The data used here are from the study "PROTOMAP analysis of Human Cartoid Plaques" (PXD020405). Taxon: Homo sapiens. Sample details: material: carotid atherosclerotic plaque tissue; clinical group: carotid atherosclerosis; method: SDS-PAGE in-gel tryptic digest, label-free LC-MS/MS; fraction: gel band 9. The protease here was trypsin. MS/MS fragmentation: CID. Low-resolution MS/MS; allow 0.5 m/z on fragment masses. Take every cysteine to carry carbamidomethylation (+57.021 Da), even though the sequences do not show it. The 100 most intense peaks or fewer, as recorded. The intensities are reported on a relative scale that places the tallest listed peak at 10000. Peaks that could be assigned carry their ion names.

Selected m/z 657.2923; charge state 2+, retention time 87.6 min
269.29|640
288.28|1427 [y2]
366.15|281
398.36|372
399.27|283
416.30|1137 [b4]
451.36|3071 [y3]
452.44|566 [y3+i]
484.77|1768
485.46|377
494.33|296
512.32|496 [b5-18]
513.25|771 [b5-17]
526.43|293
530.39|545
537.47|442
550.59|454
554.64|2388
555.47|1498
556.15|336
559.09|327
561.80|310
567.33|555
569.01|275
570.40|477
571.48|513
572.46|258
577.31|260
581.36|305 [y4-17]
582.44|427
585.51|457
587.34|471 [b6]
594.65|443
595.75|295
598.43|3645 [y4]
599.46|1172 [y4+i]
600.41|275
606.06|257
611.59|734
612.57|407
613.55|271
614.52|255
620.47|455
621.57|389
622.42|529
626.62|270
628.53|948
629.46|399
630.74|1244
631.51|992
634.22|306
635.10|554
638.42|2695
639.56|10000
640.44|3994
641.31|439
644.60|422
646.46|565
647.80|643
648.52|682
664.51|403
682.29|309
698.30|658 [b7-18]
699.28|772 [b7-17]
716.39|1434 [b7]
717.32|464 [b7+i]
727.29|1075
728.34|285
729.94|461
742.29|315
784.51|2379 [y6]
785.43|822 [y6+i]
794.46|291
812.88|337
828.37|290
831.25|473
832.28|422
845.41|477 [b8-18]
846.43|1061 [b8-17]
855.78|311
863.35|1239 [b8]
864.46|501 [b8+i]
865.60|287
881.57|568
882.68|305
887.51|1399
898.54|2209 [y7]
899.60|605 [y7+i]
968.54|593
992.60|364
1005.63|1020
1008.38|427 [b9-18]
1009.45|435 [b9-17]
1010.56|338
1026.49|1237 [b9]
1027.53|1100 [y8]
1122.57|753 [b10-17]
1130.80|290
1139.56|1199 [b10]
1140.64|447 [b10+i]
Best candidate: (+27.99)-SGNENGEFYLR
Confidence: tentative
Alternatives: S(+27.99)GNENGEFYLR (doubtful)
Too few site-determining ions to place the modification firmly.
Protein: EGF-containing fibulin-like extracellular matrix protein 1 (EFEMP1, Q12805)
Precursor neutral mass: 1312.570 Da